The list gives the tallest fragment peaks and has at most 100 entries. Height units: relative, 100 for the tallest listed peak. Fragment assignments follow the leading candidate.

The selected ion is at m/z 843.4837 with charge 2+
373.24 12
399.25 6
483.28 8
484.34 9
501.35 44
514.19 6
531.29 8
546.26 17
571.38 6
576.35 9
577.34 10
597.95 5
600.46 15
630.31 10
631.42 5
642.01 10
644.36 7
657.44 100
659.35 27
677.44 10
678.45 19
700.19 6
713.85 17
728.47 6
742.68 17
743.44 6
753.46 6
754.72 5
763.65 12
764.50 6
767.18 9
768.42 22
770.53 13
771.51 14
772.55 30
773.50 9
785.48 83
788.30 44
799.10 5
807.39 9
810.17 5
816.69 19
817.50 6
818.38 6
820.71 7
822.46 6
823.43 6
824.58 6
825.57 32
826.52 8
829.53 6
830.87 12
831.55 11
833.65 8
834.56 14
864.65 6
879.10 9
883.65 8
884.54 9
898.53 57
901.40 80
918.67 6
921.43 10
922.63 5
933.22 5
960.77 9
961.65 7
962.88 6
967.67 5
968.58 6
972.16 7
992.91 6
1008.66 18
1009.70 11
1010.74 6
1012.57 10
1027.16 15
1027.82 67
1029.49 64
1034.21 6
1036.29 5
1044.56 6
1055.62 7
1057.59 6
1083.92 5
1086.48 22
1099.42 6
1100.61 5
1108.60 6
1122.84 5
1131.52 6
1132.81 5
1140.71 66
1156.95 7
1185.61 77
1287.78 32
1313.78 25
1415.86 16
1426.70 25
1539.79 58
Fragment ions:
* 373.24 = y_3
* 501.35 = y_4
* 600.46 = y_5
* 657.44 = y_6
* 785.48 = y_7
* 898.53 = y_8
* 1027.82 = y_9
* 1140.71 = y_10
* 1287.78 = y_11
* 644.36 = y_11^2+
* 1415.86 = y_12
* 772.55 = y_13^2+
* 399.25 = b_4
* 546.26 = b_5
* 659.35 = b_6
* 788.30 = b_7
* 901.40 = b_8
* 1029.49 = b_9
* 1086.48 = b_10
* 1185.61 = b_11
* 1313.78 = b_12
* 1426.70 = b_13
* 1539.79 = b_14
* 483.28 = y_4-H2O
* 484.34 = y_4-NH3
* 768.42 = y_7-NH3
* 884.54 = b_8-NH3
* 1012.57 = b_9-NH3
* 834.56 = p-H2O^2+
Best match: AAQQFLEIQGVQLLK, very high, 99%
Intensity explained: 64%

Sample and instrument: Sample conditions: run type: fraction series; organism: Methanosaeta and Candidatus Velamenicoccus archaeovorus (enrichment culture); material: cells; medium: methanogenic medium with limonene as carbon source; fraction: gel slice 10. Digestion enzyme: trypsin. Run on LTQ Orbitrap Velos, fragmented with CID. MS2 resolution: low (0.5 m/z tolerance).